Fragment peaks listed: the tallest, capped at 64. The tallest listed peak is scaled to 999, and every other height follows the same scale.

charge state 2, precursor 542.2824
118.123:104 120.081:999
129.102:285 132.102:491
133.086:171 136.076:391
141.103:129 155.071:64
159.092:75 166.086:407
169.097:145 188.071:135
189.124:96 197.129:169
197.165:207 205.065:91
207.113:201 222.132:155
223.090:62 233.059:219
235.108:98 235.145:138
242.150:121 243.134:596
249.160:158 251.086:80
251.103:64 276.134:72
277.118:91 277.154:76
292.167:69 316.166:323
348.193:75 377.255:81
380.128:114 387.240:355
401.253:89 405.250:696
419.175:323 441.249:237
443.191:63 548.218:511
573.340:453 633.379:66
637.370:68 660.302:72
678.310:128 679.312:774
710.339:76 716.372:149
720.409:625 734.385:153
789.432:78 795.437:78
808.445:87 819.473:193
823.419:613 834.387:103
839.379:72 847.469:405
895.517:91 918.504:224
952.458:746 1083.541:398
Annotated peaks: 132.102 -> y1 +L | 679.312 -> y6 | 292.167 -> b2 +KY | 405.250 -> b3 +I | 573.340 -> b5 +PA | 720.409 -> b6 +F | 823.419 -> b7 +C | 952.458 -> b8 +E | 243.134 -> y2-18 | 387.240 -> b3-18 | 377.255 -> a3 | 141.103 -> int PA-28 | 169.097 -> int PA | 205.065 -> int CE-28 | 223.090 -> int FC-28 | 233.059 -> int CE | 249.160 -> int YI-28 | 251.086 -> int FC | 277.154 -> int YI | 316.166 -> int PAF | 380.128 -> int FCE | 419.175 -> int PAFC | 548.218 -> int PAFCE | 120.081 -> imm F | 136.076 -> imm Y
Putative peptide: KYIPAFCEL
Assignment confidence: very high
Modifications: none; Calculated mass: 1082.5471 Da; Bonds covered: 6 of 8; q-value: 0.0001; Residues whose order the peaks leave open: K1-Y2, P4-A5

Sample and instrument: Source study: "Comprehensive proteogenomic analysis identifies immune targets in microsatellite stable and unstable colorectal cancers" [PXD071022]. The sample analysed here came from Homo sapiens. Sample conditions: material: primary tumor tissue (sigmoid colon); clinical group: colon adenocarcinoma; extract: HLA class I peptides (W6/32 immunoprecipitation). Enzyme: none (no digestion step). Which instrument? Orbitrap Ascend.